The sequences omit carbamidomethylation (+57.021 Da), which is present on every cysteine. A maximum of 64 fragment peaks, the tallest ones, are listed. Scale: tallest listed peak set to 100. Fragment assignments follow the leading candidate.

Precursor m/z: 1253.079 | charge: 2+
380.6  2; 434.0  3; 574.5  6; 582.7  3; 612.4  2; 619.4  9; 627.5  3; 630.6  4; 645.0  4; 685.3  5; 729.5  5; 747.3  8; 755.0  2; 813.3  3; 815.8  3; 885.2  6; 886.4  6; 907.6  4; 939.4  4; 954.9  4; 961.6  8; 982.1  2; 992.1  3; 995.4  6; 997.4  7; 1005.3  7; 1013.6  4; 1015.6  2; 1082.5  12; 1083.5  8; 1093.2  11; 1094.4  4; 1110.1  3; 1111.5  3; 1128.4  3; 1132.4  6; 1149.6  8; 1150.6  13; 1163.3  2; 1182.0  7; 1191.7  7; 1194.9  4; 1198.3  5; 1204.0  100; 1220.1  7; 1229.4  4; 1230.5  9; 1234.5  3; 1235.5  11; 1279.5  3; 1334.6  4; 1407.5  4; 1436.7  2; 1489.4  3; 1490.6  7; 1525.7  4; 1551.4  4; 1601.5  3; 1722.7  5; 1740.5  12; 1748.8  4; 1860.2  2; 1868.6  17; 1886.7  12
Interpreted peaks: {"1204.0": "prec-H3PO4 2+", "1868.6": "b17-H2O", "1150.6": "y11-H3PO4", "1886.7": "b17", "1082.5": "b20-H3PO4 2+", "619.4": "y5", "1230.5": "y11-H2O", "747.3": "y6", "1191.7": "y10", "1748.8": "y15", "939.4": "y16 2+", "954.9": "y17-H3PO4 2+", "1279.5": "y12-H3PO4", "1128.4": "b10", "1111.5": "b10-NH3"}
Proposed peptides:
1) LQAADEEEELEGPPSYKPPT(ph)PK (prob. 0.98)
Modifications: phosphorylation on T20 | Calculated monoisotopic mass: 2504.1360 Da | Cleavages seen: 6 of 21 | Source protein: Nectin-2 (Nectin2, P32507) | Taxon: Mus musculus | Precursor neutral mass: 2504.143 Da

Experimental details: The sample was sourced from Mus musculus. Experimental condition: run type: fraction series; material: testis; extract: phosphopeptides, SCX-IMAC enrichment; fraction: 6. Protease for the digest: trypsin. Tandem mass spectra were obtained on LTQ Orbitrap by means of CID fragmentation. Fragment tolerance: 0.5 m/z.